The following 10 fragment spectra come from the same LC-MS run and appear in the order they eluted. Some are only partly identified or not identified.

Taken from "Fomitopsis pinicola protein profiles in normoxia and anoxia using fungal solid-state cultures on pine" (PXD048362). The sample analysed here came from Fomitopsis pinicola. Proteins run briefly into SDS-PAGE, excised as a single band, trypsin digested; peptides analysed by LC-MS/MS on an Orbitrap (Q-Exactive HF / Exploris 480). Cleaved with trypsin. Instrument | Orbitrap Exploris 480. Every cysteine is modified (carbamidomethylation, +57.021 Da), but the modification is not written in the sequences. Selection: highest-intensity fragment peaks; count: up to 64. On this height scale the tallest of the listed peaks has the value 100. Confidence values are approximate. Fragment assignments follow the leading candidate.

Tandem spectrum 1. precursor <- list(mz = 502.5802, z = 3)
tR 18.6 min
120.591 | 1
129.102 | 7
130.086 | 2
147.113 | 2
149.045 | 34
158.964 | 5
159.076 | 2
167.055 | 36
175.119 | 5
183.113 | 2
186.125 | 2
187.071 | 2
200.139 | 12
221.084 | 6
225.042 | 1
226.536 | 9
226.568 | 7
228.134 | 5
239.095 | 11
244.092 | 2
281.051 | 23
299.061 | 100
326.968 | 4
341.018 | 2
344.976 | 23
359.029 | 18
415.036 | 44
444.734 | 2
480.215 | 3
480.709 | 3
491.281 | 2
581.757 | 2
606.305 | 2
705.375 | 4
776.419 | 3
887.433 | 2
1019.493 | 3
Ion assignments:
- 147.113: y1 +K
- 491.281: y4 +SKE
- 606.305: y5 +D
- 705.375: y6 +V
- 776.419: y7 +A
- 1019.493: y9 +DQ
- 228.134: b2 +NL
- 129.102: y1-H2O
- 130.086: y1-NH3
- 887.433: y8-NH3
- 581.757: y10-NH3++
- 200.139: a2
ID: NLVCDQAVDSKEK
Chance of being right: 0.90
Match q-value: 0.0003

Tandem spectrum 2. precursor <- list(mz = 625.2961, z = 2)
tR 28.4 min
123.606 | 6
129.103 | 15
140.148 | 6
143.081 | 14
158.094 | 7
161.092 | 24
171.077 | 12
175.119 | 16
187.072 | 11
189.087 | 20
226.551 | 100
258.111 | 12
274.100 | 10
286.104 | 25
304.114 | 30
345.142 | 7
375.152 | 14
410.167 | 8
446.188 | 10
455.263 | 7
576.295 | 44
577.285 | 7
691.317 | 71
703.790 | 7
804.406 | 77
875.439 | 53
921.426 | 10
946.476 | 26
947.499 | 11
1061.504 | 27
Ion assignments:
- 175.119: y1 +R
- 576.295: y5
- 691.317: y6 +D
- 804.406: y7 +L
- 875.439: y8 +A
- 946.476: y9 +A
- 1061.504: y10 +D
- 189.087: b2 +TS
- 304.114: b3 +D
- 375.152: b4 +A
- 446.188: b5 +A
- 158.094: y1-NH3
- 171.077: b2-H2O
- 286.104: b3-H2O
- 161.092: a2
- 143.081: internal-AA
- 187.072: internal-DA
- 345.142: internal-SDAA
ID: TSDAALDACVAR
Chance of being right: 0.99
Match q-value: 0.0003

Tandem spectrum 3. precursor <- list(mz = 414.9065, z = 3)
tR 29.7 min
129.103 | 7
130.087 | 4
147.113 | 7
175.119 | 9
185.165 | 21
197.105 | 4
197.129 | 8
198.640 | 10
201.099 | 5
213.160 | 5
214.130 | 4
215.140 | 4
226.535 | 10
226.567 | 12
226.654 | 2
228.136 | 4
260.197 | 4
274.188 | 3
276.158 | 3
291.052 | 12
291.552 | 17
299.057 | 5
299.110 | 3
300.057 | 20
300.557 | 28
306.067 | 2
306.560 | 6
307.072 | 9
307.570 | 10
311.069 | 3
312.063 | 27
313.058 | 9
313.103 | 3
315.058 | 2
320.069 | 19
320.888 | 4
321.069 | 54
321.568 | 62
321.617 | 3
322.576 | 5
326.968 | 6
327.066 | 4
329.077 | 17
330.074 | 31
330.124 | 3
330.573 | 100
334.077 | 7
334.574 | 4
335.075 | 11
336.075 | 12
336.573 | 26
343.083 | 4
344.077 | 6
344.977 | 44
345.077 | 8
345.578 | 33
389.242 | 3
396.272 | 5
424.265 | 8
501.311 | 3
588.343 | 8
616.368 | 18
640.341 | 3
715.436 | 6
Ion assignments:
- 147.113: y1 +K
- 260.197: y2 +L
- 214.130: b2 +GR
- 424.265: b4 +PI
- 640.341: b6 +TD
- 129.103: y1-H2O
- 130.087: y1-NH3
- 197.105: b2-NH3
- 396.272: a4
ID: GRPITDTEILK
Chance of being right: 0.90
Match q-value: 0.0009

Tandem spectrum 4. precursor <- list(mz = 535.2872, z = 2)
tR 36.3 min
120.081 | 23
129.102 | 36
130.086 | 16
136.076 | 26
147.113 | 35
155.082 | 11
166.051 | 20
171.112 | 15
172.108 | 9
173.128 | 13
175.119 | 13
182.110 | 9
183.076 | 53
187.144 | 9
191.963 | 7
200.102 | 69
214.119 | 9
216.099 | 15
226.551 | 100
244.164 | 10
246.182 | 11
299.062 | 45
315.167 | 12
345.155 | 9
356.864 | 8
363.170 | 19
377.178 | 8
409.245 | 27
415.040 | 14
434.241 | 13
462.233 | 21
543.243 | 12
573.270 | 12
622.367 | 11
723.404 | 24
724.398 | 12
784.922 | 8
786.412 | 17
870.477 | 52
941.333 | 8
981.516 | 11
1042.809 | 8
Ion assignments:
- 147.113: y1 +K
- 246.182: y2 +V
- 409.245: y3 +Y
- 622.367: y5 +NV
- 723.404: y6 +T
- 870.477: y7 +F
- 200.102: b2 +AQ
- 129.102: y1-H2O
- 130.086: y1-NH3
- 981.516: y8-NH3
- 183.076: b2-NH3
- 172.108: a2
- 214.119: internal-NV
- 216.099: internal-TN
- 315.167: internal-TNV
- 462.233: internal-FTNV
- 120.081: imm F
- 136.076: imm Y
ID: AQFTNVYVK
Chance of being right: 0.99
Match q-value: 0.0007

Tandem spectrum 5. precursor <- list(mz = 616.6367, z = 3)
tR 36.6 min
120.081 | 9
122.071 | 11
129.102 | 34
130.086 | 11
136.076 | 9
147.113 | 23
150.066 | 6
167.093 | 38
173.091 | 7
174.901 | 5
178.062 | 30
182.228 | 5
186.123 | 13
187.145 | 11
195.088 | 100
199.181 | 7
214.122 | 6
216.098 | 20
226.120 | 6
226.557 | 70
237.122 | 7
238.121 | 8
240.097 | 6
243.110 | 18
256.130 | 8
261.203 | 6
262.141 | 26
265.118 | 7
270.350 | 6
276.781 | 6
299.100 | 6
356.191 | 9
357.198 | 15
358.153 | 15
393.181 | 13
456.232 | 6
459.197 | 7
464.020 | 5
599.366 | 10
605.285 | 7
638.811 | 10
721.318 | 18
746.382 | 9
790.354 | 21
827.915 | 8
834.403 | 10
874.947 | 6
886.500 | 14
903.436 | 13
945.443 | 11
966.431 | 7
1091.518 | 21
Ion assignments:
- 147.113: y1 +K
- 262.141: y2 +D
- 393.181: y3 +M
- 721.318: y6 +DNV
- 834.403: y7 +I
- 1091.518: y9 +EQ
- 638.811: y11++ +GK
- 195.088: b2 +GH
- 358.153: b3 +Y
- 459.197: b4 +T
- 129.102: y1-H2O
- 130.086: y1-NH3
- 945.443: y8-NH3
- 167.093: a2
- 186.123: internal-GK
- 237.122: internal-YT-CO
- 265.118: internal-YT
- 136.076: imm Y
ID: GHYTIGKEQIDNVMDK
Chance of being right: 0.99
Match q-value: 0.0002

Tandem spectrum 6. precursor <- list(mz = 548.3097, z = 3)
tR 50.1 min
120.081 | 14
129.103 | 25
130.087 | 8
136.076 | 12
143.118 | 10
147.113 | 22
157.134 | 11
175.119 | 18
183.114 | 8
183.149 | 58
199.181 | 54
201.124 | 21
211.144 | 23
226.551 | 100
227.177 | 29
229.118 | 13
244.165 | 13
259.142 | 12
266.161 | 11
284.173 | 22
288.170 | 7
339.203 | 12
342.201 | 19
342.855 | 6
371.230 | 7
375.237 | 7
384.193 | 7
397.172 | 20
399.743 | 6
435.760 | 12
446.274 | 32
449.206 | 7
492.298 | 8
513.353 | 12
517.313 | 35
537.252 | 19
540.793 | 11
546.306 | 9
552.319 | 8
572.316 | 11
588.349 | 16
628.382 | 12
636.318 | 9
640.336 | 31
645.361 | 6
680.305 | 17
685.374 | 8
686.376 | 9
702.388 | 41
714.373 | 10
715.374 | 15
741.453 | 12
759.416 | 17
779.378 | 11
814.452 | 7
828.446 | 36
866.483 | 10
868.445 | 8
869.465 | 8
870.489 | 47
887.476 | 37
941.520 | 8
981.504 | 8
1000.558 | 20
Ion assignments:
- 175.119: y1 +R
- 375.237: y3 +VT
- 446.274: y4 +A
- 517.313: y5 +A
- 588.349: y6 +A
- 702.388: y7 +N
- 201.124: b2 +LS
- 686.376: b6
- 828.446: b8 +AA
- 259.142: y2-NH3
- 685.374: y7-NH3
- 183.114: b2-H2O
- 371.230: internal-KEL
ID: LSDKELAAINAAAVTR
Chance of being right: 0.50
Not ruled out: ISDKELAAINAAAVTR 0.50

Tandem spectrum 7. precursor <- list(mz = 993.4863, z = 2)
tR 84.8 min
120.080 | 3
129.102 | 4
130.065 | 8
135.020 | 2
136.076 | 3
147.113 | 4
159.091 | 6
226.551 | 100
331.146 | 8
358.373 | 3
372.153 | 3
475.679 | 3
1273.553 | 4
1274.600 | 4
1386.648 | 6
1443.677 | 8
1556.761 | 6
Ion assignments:
- 1273.553: y10
- 1386.648: y11 +L
- 1443.677: y12 +G
- 1556.761: y13 +I
- 331.146: b3 +AMQ
- 120.080: imm F
- 136.076: imm Y
ID: AMQVIGLSDYEQSEIFR
Chance of being right: 0.90
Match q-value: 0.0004

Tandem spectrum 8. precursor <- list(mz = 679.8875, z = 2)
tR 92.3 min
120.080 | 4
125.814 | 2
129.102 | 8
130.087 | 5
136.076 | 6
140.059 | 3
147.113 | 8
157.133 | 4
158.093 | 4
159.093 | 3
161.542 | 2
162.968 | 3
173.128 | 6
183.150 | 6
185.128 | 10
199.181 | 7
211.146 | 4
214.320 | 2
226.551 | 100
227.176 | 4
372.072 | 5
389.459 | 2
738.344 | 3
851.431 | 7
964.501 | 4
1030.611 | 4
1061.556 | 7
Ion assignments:
- 147.113: y1 +K
- 738.344: y7
- 851.431: y8 +L
- 964.501: y9 +L
- 1061.556: y10 +P
- 185.128: b2 +AL
- 129.102: y1-H2O
- 130.087: y1-NH3
- 157.133: a2
- 120.080: imm F
ID: ALLPLLDSFGNAK
Chance of being right: 0.99
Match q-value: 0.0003

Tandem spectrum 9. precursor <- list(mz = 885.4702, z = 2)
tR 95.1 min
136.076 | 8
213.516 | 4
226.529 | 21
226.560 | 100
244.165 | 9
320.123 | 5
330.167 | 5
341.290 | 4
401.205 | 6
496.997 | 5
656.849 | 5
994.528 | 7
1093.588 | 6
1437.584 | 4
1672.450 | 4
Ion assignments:
- 244.165: y2 +PK
- 994.528: y10
- 1093.588: y11 +V
- 330.167: b3 +DTL
- 401.205: b4 +A
- 136.076: imm Y
ID: DTLAYLVFSSGTTGLPK
Chance of being right: 0.90
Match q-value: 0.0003

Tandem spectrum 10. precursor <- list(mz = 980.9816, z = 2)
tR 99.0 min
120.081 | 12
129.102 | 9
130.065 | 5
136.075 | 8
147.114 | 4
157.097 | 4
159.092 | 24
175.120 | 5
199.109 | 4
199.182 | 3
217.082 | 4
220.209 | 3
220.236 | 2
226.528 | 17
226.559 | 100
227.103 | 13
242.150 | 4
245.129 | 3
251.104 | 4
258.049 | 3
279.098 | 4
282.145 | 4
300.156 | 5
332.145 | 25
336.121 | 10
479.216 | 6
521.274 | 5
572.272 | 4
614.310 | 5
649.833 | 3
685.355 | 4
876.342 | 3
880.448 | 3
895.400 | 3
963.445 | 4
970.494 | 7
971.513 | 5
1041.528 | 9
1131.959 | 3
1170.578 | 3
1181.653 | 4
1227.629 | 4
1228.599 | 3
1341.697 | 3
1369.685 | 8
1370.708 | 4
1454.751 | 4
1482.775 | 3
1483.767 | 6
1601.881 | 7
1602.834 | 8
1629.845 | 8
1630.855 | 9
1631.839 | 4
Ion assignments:
- 147.114: y1 +K
- 572.272: y4 +DYF
- 685.355: y5 +L
- 1181.653: y10
- 279.098: b2 +DY
- 336.121: b3 +G
- 129.102: y1-H2O
- 251.104: a2
- 120.081: imm F
- 136.075: imm Y
ID: DYGVESEGLNVLLDYFK
Chance of being right: 0.90
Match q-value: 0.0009